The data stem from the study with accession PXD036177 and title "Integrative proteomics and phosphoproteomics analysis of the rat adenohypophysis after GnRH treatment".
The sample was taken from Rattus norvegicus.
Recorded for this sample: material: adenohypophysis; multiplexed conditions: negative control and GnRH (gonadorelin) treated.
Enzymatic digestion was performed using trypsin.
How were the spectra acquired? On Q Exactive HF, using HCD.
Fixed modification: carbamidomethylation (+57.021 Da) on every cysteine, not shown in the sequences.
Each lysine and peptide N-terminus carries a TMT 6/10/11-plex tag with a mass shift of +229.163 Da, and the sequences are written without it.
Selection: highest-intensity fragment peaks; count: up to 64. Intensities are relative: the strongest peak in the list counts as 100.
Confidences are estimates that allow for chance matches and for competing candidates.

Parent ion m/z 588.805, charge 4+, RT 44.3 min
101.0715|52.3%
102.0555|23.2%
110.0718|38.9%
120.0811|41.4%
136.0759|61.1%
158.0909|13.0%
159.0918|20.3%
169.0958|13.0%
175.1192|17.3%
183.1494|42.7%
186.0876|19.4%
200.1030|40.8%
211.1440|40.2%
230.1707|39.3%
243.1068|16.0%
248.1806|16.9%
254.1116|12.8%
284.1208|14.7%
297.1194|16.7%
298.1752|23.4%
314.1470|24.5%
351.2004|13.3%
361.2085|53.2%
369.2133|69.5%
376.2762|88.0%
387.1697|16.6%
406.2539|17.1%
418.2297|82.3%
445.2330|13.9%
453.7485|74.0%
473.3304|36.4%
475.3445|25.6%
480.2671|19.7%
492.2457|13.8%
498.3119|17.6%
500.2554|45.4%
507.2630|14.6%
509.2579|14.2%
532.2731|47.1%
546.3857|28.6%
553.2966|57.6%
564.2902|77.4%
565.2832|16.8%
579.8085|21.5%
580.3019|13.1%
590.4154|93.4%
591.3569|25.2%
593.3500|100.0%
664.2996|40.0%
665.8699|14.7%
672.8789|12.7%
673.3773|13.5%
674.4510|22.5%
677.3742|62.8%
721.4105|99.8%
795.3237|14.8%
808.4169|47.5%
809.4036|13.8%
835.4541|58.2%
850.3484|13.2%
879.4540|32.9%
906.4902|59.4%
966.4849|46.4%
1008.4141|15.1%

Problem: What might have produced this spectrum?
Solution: MMGDEGSAYWIAHQAVK 0.99

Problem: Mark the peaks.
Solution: 376.2762 = y1 +K, 475.3445 = y2 +V, 546.3857 = y3 +A, 674.4510 = y4 +Q, 406.2539 = y5^2 +H, 498.3119 = y7^2 +IA, 591.3569 = y8^2 +W, 672.8789 = y9^2 +Y, 361.2085 = b1 +M, 492.2457 = b2 +M, 664.2996 = b4 +GD, 850.3484 = b6 +EG, 1008.4141 = b8 +SA, 101.0715 = Q immonium, 102.0555 = E immonium, 110.0718 = H immonium, 136.0759 = Y immonium, 159.0918 = W immonium, 230.1707 = whole tag, 673.3773 = y9^2+i

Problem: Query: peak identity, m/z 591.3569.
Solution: That peak, m/z 591.3569, is y8^2: the last 8 residues (WIAHQAVK), charge 2+.